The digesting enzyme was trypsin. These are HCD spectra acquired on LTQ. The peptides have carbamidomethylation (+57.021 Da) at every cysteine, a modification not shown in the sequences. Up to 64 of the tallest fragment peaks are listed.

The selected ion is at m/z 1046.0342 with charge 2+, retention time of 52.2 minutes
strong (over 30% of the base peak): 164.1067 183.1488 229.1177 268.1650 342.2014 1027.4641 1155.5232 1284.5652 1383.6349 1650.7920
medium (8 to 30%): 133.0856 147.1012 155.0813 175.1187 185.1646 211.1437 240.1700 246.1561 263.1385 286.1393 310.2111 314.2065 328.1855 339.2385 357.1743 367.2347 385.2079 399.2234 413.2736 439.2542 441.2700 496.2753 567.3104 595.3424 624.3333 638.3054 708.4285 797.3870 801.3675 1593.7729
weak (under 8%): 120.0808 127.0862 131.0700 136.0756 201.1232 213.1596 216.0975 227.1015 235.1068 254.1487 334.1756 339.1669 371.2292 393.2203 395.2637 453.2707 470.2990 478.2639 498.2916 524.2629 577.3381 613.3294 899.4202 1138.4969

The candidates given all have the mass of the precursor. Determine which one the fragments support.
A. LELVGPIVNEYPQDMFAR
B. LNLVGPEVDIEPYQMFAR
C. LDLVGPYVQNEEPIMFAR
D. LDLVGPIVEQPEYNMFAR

It's D: LDLVGPIVEQPEYNMFAR. Matched b and y fragment ions: 5 for A, 4 for B, 12 for C and 19 for D.

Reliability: 0.99
Peaks accounted for: 175.1187 [y1], 246.1561 [y2], 393.2203 [y3], 524.2629 [y4], 638.3054 [y5], 801.3675 [y6], 1027.4641 [y8], 1155.5232 [y9], 1284.5652 [y10], 1383.6349 [y11], 1593.7729 [y13], 797.3870 [y13^2], 1650.7920 [y14], 229.1177 [b2], 342.2014 [b3], 441.2700 [b4], 498.2916 [b5], 595.3424 [b6], 708.4285 [b7], 1138.4969 [y9-17], 577.3381 [b6-18], 201.1232 [a2], 314.2065 [a3], 413.2736 [a4], 470.2990 [a5], 127.0862 [internal-GP-28], 155.0813 [internal-GP], 183.1488 [internal-PI-28], 185.1646 [internal-LV-28], 211.1437 [internal-PI], 213.1596 [internal-LV], 227.1015 [internal-PE], 254.1487 [internal-VGP], 268.1650 [internal-GPI], 310.2111 [internal-PIV], 328.1855 [internal-DLV], 339.1669 [internal-VEQ-18], 357.1743 [internal-VEQ], 367.2347 [internal-LVGP], 385.2079 [internal-DLVG], 439.2542 [internal-PIVE], 567.3104 [internal-PIVEQ], 120.0808 [imm(F)], 136.0756 [imm(Y)]